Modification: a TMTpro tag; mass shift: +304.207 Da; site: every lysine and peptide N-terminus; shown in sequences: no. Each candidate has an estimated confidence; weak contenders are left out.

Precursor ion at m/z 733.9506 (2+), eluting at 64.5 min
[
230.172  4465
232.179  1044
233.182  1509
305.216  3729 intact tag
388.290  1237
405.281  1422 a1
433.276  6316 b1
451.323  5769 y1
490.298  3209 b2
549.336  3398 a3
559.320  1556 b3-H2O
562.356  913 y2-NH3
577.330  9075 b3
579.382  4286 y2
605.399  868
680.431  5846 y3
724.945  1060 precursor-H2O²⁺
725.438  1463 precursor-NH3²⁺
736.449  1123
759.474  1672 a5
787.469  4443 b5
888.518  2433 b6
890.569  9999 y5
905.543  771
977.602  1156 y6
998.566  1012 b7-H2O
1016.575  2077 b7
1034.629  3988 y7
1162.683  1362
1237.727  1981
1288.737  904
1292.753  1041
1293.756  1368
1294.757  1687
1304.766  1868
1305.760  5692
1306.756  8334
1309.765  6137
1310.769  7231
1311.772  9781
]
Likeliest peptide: QGSPLTQK [confident]
Modified residues: only the fixed ones
Molecular formula: C52[13C]14H113N13[15N]4O19
Theoretical neutral mass: 1465.8750 Da
Precursor error: +8.0 ppm
Matched intensity: 56%
Backbone bonds with an ion: 6 of 7
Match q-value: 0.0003
From protein: Spastin (Spast, Q9QYY8)
Position in protein: 523-530
Protein's organism: Mus musculus
Neutral mass: 1465.887 Da

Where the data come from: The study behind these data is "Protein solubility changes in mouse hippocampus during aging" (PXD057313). The analysed material came from Mus musculus. Conditions of this sample: run type: fraction series; material: hippocampus; fraction: 1. Proteolysis was carried out with trypsin. Which instrument and fragmentation? Orbitrap Exploris 480 and HCD.